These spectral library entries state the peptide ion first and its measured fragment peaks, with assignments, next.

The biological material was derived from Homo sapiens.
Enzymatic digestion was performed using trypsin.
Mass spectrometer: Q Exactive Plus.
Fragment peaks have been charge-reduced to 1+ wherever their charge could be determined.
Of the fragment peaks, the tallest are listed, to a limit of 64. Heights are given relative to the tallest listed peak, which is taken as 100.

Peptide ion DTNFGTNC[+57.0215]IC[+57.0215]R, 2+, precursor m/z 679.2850
108.908 3
120.081 4 immonium F
129.102 9
133.061 3
158.550 2
158.561 4
175.119 6 y1
189.086 3 a2
197.471 3
199.071 6 b2-H2O
199.376 4
217.082 3 b2
224.240 3
234.123 16
259.721 3
261.008 3
308.221 3
313.112 5 b3-H2O
318.311 2
331.124 14 b3
335.150 7 y2
336.116 3
409.204 5
445.171 5
472.012 3
505.231 3
528.292 6
534.411 3
562.251 8 y9-H2O++
589.217 3
634.226 10
649.609 3
722.303 17 y5
823.354 12 y6
880.372 100 y7
1027.433 29 y8
1141.462 4
1183.041 3
1339.520 10
1357.625 40
Conf.: secure, 99%